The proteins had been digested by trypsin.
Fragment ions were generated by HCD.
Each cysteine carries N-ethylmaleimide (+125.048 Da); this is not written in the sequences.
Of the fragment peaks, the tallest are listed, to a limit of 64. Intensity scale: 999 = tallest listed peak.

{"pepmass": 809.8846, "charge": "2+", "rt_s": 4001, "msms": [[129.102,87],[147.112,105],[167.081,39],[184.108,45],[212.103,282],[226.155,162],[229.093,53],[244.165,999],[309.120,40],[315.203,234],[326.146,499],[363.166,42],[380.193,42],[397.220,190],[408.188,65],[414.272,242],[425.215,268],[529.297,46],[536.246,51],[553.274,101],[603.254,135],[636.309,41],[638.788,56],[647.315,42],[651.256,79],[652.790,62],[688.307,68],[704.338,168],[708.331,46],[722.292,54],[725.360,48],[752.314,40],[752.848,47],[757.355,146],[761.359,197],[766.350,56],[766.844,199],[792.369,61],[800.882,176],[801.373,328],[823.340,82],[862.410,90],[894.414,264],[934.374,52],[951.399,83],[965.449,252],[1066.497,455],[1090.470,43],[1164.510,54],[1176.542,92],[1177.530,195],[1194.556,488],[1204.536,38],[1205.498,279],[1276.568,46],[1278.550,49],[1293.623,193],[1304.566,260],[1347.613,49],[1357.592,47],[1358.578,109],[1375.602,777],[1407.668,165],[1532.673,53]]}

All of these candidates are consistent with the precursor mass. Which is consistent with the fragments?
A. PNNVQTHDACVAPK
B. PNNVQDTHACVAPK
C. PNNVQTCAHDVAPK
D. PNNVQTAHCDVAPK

The answer is D. Matches (b and y ions) = 22 for A, 21 for B, 24 for C and 28 for D.

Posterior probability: 99%
Matched peaks:
m/z 244.165: y2
m/z 1375.602: b12
m/z 326.146: b3
m/z 1194.556: y10
m/z 1066.497: y9
m/z 801.373: parent-NH3++
m/z 212.103: b2
m/z 1205.498: b10
m/z 425.215: b4
m/z 894.414: y7
m/z 1304.566: b11
m/z 965.449: y8
m/z 414.272: y4
m/z 315.203: y3
m/z 761.359: y13++
m/z 1177.530: y10-NH3
m/z 1293.623: y11
m/z 397.220: a4
m/z 800.882: parent-H2O++
m/z 704.338: y12++
m/z 1407.668: y12
m/z 226.155: y2-H2O
m/z 757.355: y6
m/z 603.254: b10++
m/z 1358.578: b12-NH3
m/z 147.112: y1
m/z 553.274: b5
m/z 1176.542: y10-H2O
m/z 862.410: b8
m/z 129.102: y1-H2O
m/z 688.307: b12++
m/z 408.188: b4-NH3
m/z 652.790: b11++
m/z 229.093: internal NN
m/z 536.246: b5-NH3
m/z 1347.613: a12
m/z 725.360: b7
m/z 1357.592: b12-H2O
m/z 752.848: y13-NH3++
m/z 708.331: b7-NH3
m/z 529.297: y5
m/z 1276.568: a11
m/z 184.108: a2
m/z 1090.470: b9
m/z 647.315: y11++
m/z 636.309: b6-H2O
m/z 309.120: b3-NH3